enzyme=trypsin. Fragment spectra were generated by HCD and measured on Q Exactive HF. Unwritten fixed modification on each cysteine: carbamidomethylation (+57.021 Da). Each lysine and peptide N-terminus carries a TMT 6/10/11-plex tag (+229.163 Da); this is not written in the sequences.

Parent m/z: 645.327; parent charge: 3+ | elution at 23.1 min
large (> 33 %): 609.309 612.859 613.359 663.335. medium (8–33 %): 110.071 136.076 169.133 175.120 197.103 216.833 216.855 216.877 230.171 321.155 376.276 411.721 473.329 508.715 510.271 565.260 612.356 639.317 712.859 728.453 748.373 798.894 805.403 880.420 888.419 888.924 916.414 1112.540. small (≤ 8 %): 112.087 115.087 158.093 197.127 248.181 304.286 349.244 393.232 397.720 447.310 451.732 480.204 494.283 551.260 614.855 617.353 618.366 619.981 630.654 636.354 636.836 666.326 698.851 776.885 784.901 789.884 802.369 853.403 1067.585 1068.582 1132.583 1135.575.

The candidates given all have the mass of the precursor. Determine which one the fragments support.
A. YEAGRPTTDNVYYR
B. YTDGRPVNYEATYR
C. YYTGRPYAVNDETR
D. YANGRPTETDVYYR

Answer: B
Counting the matched b and y ions gives 4 for A, 17 for B, 4 for C and 4 for D.

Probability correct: 99%
Annotation: y11++ = 663.335 | b3 = 609.309 | y1 = 175.120 | intact tag = 230.171 | y9 = 1112.540 | b5++ = 411.721 | b5-NH3 = 805.403 | immonium Y = 136.076 | y4 = 510.271 | y7 = 916.414 | b10++ = 712.859 | b12++ = 798.894 | internal PV-CO = 169.133 | b11++ = 748.373 | y5 = 639.317 | y2-NH3 = 321.155 | b13++ = 880.420 | immonium R-NH3 = 112.087 | b8 = 1132.583 | b6-NH3++ = 451.732 | y6 = 802.369 | b1 = 393.232 | y1-NH3 = 158.093 | b4 = 666.326 | b12-H2O++ = 789.884 | b2 = 494.283 | internal PV = 197.127